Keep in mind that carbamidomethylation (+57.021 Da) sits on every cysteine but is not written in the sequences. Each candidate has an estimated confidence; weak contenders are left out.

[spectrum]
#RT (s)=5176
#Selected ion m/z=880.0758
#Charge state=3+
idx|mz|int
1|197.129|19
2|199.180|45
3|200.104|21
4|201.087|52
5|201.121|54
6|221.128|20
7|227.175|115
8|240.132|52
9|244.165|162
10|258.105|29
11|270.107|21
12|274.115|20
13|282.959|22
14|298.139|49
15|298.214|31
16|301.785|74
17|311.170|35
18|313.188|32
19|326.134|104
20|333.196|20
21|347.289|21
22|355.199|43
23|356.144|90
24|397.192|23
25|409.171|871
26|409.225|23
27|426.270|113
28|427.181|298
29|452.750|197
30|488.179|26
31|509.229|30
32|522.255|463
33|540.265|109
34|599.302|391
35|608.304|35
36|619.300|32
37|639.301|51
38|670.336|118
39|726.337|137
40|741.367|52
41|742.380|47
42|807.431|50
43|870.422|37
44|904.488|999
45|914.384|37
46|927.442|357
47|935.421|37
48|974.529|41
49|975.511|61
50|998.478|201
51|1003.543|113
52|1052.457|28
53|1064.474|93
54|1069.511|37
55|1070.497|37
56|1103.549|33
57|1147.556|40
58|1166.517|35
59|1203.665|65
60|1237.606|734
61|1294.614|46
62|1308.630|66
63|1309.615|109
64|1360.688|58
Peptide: DN[Ammonia-loss]LTLWTSSEAEAPAAAGEAAPEEPK [0.70]
Measured neutral mass: 2637.206 Da
Fragment ions: 244.165 y2, 599.302 y5, 670.336 y6, 741.367 y7, 870.422 y8, 927.442 y9, 998.478 y10, 1069.511 y11, 1237.606 y13, 619.300 y13 2+, 1308.630 y14, 326.134 b3, 427.181 b4, 540.265 b5, 726.337 b6, 355.199 y3-H2O, 409.171 b4-H2O, 522.255 b5-H2O, 298.139 a3, 200.104 AAG internal, 201.087 EA internal, 240.132 APA internal, 311.170 APAA internal, 356.144 PEE internal

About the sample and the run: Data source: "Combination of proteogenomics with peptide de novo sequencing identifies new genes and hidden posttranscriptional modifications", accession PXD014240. Sample from Sordaria macrospora. Protease used: trypsin.